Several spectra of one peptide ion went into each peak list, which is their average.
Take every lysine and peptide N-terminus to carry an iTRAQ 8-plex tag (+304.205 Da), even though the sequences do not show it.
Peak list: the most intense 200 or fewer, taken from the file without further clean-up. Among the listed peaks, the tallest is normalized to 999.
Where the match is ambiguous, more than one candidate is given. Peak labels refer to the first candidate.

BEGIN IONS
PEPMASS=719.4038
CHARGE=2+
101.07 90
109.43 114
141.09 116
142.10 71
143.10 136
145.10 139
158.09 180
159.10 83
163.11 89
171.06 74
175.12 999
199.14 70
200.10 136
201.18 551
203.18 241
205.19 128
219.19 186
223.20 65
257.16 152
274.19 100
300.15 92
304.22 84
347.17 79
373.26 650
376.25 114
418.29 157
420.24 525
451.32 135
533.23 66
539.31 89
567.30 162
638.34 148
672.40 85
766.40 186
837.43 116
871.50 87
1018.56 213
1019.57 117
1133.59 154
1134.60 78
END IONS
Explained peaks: 175.12 is y1 | 274.19 is y2 | 373.26 is y3 | 672.40 is y6 | 871.50 is y8 | 1018.56 is y9 | 420.24 is b1 | 567.30 is b2 | 638.34 is b3 | 766.40 is b4 | 837.43 is b5 | 158.09 is y1-NH3 | 257.16 is y2-NH3 | 539.31 is a2 | 199.14 is int VV | 200.10 is int AQ | 300.15 is int AID | 347.17 is int FAQ | 101.07 is Imm-Q | 1019.57 is y9 iso1
Interpretation: DFAQAIDVVR
How sure: very strong
Next best: n/a
Modified residues: only the fixed ones
Theoretical neutral mass: 1436.7930 Da
From protein: Presequence protease 1, chloroplastic/mitochondrial (PREP1, Q9LJL3)
Position in protein: 1040-1049
Organism: Arabidopsis thaliana
Order not fixed by the main ion series: I6-D7

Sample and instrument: The sample was taken from Arabidopsis thaliana. How were the ions fragmented? By HCD.